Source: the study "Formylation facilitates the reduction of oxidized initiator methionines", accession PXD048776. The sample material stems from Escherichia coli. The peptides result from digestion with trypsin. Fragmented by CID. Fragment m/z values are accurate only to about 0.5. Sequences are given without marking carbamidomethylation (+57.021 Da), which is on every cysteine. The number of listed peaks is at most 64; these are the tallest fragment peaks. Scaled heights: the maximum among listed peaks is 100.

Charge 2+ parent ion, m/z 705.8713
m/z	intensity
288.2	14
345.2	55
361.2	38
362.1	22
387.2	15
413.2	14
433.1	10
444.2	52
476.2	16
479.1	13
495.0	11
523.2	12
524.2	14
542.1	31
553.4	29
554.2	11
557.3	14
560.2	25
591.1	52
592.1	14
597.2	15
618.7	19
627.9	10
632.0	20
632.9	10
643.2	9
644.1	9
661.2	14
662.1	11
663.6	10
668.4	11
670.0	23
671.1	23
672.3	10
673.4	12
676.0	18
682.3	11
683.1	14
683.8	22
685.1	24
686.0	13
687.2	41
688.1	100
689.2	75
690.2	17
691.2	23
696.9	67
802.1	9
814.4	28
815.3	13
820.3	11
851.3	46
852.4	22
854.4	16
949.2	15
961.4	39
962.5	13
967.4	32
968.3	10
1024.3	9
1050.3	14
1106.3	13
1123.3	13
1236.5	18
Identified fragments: 288.2 y2 +IR | 387.2 y3 +V | 444.2 y4 +G | 557.3 y5 +I | 814.4 y7 +EQ | 961.4 y8 +F | 597.2 b5 | 854.4 b7 +EQ | 967.4 b8 +I | 1024.3 b9 +G | 1123.3 b10 +V | 433.1 b4-NH3 | 1236.5 b11 or y10 | 696.9 precursor-H2O^2+ | 815.3 y7 iso1 | 962.5 y8 iso1 | 968.3 b8 iso1
Top candidate: SSFQFEQIGVIR, almost certain
Elemental formula: C64H99N17O19; Calculated monoisotopic mass: 1409.7303 Da; Precursor mass error: -1.6 ppm; Matched intensity: 27%; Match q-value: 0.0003; Protein: tRNA (adenine(37)-N6)-methyltransferase (trmO, P28634); Protein positions: 2-13; Taxon: Escherichia coli; Residues the ladder does not order: S1-Q4, E6-Q7, I11-R12